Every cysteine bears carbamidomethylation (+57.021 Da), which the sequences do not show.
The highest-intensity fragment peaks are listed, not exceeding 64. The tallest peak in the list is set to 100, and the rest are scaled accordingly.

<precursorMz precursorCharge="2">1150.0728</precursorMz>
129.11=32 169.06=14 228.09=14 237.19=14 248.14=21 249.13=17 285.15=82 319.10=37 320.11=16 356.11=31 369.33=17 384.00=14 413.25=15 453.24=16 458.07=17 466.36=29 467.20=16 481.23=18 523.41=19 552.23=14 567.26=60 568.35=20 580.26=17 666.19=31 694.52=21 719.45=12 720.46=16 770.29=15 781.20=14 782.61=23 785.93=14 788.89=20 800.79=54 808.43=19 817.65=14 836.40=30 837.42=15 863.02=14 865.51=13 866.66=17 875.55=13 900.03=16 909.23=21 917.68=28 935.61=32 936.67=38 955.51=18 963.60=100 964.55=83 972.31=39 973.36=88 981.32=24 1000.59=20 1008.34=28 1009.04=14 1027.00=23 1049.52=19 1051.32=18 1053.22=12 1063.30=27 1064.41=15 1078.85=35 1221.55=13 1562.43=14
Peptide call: GVQAPVFHVNGDDPEAVTFATK, probability 0.99
Modifications: none | Calculated monoisotopic mass: 2298.1281 Da
Annotation:
129.11  a2
248.14  y2
285.15  b3
319.10  y3
356.11  b4
453.24  b5
466.36  y4
552.23  b6
567.26  y5
568.35  y5 13C
666.19  y6
719.45  y7-H2O
720.46  y7-NH3
800.79  y15²⁺
808.43  a8
817.65  b16²⁺
836.40  b8
837.42  b8 13C
917.68  b18²⁺ or b9-H2O
935.61  b9
963.60  y9
972.31  y18²⁺
1049.52  b10
1221.55  b12

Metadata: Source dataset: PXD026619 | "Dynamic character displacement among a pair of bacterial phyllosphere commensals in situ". Species in the dataset: Rhizobium sp. Leaf68 and Sphingomonas sp. Leaf257. Protein cleavage by trypsin. For these measurements the instrument was Orbitrap Fusion and fragmentation was done by HCD. Expect fragment mass errors of up to 0.5 m/z.